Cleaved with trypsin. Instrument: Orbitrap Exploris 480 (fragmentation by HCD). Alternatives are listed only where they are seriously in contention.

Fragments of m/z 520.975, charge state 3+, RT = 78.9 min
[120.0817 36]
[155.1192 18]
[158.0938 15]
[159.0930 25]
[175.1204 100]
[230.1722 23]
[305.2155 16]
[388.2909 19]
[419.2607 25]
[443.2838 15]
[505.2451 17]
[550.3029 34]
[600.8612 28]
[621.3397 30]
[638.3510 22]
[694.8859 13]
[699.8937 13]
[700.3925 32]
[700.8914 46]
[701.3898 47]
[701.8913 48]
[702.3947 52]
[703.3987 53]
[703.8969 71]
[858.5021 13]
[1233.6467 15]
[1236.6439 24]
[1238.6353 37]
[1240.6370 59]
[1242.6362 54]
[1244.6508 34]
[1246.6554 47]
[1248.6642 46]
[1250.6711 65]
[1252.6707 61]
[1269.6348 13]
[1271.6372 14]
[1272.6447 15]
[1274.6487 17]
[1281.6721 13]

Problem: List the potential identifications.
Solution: [TMTpro]-NMAFK[TMTpro]WR
Probability correct: 0.99

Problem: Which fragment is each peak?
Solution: y1 175.1204 | b1 419.2607 | b2 550.3029 | b3 621.3397 | b5²⁺ 600.8612 | y1-NH3 158.0938 | imm(F) 120.0817 | imm(W) 159.0930 | tag ion 305.2155

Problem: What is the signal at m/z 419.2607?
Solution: Ion b1 is the peak at m/z 419.2607: the first residue (N), charge 1+.